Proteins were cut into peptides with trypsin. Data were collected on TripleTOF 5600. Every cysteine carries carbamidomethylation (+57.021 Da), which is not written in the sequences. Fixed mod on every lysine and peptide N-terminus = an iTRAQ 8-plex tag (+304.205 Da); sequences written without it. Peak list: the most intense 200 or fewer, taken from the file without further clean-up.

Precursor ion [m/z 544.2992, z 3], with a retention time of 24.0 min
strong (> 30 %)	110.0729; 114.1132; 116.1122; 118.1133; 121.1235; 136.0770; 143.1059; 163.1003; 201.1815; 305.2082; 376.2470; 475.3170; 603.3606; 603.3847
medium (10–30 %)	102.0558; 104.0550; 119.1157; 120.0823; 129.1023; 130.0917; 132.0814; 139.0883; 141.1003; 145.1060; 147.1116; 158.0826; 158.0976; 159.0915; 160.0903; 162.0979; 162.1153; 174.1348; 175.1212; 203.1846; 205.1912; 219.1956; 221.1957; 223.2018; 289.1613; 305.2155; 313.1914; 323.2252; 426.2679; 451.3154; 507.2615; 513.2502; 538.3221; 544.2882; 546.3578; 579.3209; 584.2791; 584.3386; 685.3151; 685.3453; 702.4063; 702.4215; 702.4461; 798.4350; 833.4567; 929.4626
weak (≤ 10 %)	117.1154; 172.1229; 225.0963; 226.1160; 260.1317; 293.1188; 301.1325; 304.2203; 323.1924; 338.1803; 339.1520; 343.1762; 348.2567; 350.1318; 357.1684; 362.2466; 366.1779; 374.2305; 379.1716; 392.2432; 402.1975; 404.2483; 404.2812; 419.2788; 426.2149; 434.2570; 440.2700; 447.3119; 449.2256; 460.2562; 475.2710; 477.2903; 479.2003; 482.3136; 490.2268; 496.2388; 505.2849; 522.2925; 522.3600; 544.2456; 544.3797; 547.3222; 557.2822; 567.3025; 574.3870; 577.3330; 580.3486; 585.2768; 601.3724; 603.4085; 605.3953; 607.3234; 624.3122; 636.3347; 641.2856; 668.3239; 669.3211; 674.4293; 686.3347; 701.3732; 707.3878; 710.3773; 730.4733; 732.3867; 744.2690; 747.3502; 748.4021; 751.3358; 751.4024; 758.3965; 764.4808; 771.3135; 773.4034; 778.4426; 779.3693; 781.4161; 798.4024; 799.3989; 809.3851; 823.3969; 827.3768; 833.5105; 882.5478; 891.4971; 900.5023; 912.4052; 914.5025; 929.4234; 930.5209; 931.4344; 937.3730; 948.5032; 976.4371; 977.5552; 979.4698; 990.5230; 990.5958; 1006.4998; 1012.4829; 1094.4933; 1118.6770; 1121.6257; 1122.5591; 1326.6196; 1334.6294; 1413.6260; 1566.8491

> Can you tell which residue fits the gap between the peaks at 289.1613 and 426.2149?
Between the peaks lies a gap of 137.0536, matching histidine (H), for which the residue mass is 137.0589.

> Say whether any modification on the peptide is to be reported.
No, none to report.

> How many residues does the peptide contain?
Residue count: 13.

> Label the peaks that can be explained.
mz,ion
175.1212,y1+
289.1613,y2+
426.2149,y3+
513.2502,y4+
584.2791,y5+
685.3453,y6+
343.1762,y6++
798.4350,y7+
929.4626,y8+
376.2470,b1+
475.3170,b2+
546.3578,b3+
603.3847,b4+
702.4461,b5+
1118.6770,b9+
668.3239,y6-NH3+
348.2567,a1+
104.0550,imm(M)
110.0729,imm(H)
305.2155,tag ion
114.1132,reporter ion
116.1122,reporter ion
117.1154,reporter ion
118.1133,reporter ion
119.1157,reporter ion
585.2768,y5+ isotope

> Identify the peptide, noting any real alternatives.
AVAGVMITASHNR
Certainty: 99%

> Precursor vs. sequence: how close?
The calculated m/z comes out at 544.3049, for an error of -10.4 ppm.